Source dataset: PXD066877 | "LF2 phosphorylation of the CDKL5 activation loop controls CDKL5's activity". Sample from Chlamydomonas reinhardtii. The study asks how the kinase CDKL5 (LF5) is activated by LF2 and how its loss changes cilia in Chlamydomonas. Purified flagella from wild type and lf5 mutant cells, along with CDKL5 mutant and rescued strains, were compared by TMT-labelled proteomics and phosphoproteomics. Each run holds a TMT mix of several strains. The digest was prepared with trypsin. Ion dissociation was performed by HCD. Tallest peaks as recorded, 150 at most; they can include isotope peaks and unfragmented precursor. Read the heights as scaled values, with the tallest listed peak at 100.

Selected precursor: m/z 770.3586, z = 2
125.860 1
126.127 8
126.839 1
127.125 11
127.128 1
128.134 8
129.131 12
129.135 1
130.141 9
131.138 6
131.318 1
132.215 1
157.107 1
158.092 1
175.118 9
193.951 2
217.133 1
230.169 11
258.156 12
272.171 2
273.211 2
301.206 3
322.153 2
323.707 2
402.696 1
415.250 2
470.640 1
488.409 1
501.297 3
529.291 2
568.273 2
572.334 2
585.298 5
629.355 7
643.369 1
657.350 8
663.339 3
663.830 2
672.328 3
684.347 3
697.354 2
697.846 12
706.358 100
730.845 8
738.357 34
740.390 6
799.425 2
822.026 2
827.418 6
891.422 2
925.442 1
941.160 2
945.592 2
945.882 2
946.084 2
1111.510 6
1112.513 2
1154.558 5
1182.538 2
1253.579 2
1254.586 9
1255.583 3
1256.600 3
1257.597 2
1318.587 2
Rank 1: (tmt)-ANNQM(ox)SPTEM(ox)R (90%)
Chemical formula: C57[13C]4H103N18[15N]O23S2
Precursor mass error: +0.4 ppm
Explained intensity: 49%
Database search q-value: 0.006
Species: Chlamydomonas reinhardtii
Residues whose order the peaks leave open: M5-S6, P7-E9
Assigned peaks: 126.13 (reporter ion) | 127.13 (reporter ion) | 127.13 (reporter ion) | 128.13 (reporter ion) | 129.13 (reporter ion) | 129.14 (reporter ion) | 130.14 (reporter ion) | 131.14 (reporter ion) | 157.11 (y1-H2O) | 158.09 (y1-NH3) | 175.12 (y1) | 230.17 (intact tag) | 258.16 (y2-CH4SO) | 273.21 (a1) | 301.21 (b1) | 322.15 (y2) | 415.25 (b2) | 501.30 (a3) | 529.29 (b3) | 585.30 (y5-CH4SO) | 629.36 (a4) | 657.35 (b4) | 672.33 (y6-CH4SO) | 738.36 (parent-CH4SO++) | 740.39 (b5-CH4SO) | 827.42 (b6-CH4SO) | 891.42 (b6) | 1154.56 (b9-CH4SO)